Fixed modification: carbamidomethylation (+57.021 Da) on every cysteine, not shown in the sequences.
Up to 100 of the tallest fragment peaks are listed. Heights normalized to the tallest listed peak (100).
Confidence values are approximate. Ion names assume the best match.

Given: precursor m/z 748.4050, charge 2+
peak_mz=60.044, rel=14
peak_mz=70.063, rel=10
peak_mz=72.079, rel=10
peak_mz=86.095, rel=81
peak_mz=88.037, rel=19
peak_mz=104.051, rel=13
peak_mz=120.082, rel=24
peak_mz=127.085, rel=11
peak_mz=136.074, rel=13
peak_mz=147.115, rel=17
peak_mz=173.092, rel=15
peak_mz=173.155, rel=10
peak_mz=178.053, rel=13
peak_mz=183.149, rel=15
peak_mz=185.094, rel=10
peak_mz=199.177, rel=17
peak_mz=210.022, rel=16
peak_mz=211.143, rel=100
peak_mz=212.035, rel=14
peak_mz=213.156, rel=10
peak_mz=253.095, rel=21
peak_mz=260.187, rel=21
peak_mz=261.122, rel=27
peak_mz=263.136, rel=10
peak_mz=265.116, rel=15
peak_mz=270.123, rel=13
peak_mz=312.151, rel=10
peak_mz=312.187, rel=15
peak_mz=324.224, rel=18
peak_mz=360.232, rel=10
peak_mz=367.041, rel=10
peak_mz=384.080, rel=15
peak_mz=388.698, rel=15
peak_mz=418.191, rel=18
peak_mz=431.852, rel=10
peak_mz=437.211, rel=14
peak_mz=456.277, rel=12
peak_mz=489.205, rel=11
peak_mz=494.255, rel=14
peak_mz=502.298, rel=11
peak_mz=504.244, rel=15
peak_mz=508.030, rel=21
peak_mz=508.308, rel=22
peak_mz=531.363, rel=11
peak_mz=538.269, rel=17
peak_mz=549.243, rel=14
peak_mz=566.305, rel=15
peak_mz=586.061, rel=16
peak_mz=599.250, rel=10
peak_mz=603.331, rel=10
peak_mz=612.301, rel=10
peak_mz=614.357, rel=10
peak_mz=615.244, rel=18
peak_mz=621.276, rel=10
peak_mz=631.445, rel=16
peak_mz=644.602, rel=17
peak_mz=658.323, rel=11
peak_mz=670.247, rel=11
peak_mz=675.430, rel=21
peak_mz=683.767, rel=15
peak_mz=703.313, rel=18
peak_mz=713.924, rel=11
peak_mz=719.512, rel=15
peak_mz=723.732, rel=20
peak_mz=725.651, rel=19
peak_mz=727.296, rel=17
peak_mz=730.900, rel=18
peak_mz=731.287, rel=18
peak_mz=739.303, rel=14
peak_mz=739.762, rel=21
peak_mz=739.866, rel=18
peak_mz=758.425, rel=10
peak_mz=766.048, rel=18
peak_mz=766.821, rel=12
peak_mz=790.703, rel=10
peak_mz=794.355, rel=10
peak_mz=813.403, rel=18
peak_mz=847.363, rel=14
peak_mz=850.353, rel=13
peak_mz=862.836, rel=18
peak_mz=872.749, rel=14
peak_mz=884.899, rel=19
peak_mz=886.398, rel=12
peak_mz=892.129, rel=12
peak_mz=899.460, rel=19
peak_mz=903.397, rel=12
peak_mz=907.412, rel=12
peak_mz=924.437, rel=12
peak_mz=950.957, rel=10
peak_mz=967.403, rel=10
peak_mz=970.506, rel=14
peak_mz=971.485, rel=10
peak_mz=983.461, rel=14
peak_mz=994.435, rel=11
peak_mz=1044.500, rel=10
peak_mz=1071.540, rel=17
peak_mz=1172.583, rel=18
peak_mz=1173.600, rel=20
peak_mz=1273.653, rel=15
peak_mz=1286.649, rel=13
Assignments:
y1 +K 147.115
y4 +AFE 494.255
y7 +EYL 899.460
y8 +A 970.506
y9 +T 1071.540
y10 +T 1172.583
b2 +[+26.0157]-LA 211.143
b3 +L 324.224
b5-H2O 508.308
a2 183.149
imm(L/I) 86.095
imm(F) 120.082
imm(Y) 136.074
Candidate sequences:
* [+26.0157]-LALTTAEYLAFEK (good)
Modified residues: an acetaldehyde adduct on the N-terminus | Precursor error: -1.0 ppm | Bonds covered: 7 of 12 | Organism: Haloferax mediterranei | Observed mass: 1494.795 Da

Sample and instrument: The sample was obtained from Haloferax mediterranei ATCC 33500. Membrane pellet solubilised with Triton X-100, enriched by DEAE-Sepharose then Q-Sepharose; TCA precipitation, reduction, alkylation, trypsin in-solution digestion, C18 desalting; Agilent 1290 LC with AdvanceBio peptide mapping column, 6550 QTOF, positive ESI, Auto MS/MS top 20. The sample: strain: R-4 (ATCC 33500); material: membrane fraction (detergent micelles); genotype: wild type; treatment: anaerobic with 50 mM nitrate (denitrifying); time: 6 days anaerobic incubation; medium: 20% salt water with 0.5% yeast extract; extract: Triton X-100 solubilised membrane proteins; method: reversed-phase peptide LC, positive ESI QTOF, Auto MS/MS. Proteolysis: trypsin. Fragmented by CID.